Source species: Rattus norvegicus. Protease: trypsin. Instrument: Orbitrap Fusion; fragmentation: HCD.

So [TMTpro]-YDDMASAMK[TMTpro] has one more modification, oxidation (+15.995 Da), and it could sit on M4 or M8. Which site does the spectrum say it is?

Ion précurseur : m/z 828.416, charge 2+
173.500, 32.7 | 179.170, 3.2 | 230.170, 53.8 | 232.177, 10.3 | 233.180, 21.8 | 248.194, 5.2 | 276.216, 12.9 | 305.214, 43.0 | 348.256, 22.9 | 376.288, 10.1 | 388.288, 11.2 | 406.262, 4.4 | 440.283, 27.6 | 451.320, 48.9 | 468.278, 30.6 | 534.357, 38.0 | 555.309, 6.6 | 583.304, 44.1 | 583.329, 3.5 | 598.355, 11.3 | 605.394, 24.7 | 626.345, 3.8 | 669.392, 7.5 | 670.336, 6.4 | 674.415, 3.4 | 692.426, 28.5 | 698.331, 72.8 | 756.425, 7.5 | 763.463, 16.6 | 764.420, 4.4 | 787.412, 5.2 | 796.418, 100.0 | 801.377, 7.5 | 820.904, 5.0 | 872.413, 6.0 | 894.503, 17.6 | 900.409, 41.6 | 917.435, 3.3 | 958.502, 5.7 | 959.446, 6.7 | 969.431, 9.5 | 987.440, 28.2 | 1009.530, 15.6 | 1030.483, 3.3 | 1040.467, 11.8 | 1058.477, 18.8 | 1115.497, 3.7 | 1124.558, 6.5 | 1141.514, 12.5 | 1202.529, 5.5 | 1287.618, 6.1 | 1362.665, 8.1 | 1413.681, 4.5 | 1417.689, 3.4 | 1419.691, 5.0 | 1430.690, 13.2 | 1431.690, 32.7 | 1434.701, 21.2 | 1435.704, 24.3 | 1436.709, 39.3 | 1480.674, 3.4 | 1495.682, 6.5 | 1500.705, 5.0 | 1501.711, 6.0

Supporting ion data: b_5 at 900.409, b_6 at 987.440 and b_7 at 1058.477. Fit: M8, not M4. The modification resides on M8; written in full, [TMTpro]-YDDMASAM[Oxidation]K[TMTpro].

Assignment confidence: 0.99
Matched peaks: 305.214 -> tag ion, 440.283 -> a_1, 451.320 -> y_1, 468.278 -> b_1, 534.357 -> y_2-CH4SO, 555.309 -> a_2, 583.304 -> b_2, 598.355 -> y_2, 605.394 -> y_3-CH4SO, 669.392 -> y_3, 670.336 -> a_3, 692.426 -> y_4-CH4SO, 698.331 -> b_3, 756.425 -> y_4, 763.463 -> y_5-CH4SO, 796.418 -> parent-CH4SO++, 872.413 -> a_5, 894.503 -> y_6-CH4SO, 900.409 -> b_5, 958.502 -> y_6, 959.446 -> a_6, 969.431 -> b_6-H2O, 987.440 -> b_6, 1009.530 -> y_7-CH4SO, 1030.483 -> a_7, 1040.467 -> b_7-H2O, 1058.477 -> b_7, 1124.558 -> y_8-CH4SO, 1141.514 -> b_8-CH4SO